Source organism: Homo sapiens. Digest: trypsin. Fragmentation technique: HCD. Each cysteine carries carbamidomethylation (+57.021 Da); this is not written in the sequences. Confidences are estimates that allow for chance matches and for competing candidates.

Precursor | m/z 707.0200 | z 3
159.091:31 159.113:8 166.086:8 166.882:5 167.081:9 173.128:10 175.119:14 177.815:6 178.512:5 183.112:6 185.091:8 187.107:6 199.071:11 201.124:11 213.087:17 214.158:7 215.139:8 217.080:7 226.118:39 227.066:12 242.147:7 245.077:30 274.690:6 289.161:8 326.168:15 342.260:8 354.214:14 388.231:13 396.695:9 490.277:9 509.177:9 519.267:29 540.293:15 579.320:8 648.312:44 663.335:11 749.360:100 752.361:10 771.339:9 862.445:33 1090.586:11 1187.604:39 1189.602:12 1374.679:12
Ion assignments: 159.091 = Imm-W, 175.119 = y1, 185.091 = internal-PD-CO, 213.087 = internal-PD, 215.139 = internal-LT, 217.080 = a2, 226.118 = internal-PQ, 227.066 = b2-H2O, 245.077 = b2, 289.161 = y2, 326.168 = internal-PDL, 354.214 = internal-PQK, 388.231 = y3, 519.267 = y4, 540.293 = internal-PQKW, 648.312 = y5, 749.360 = y6, 862.445 = y7, 1187.604 = y10
Likeliest peptide: EDFPQKWPDLLTEMVNR selected as M+1, 0.90
Formula: C95H144N24O29S; Theoretical neutral mass: 2117.0252 Da; Matched intensity: 69%; Protein: Exportin-2 (CSE1L, P55060); Position in protein: 121-137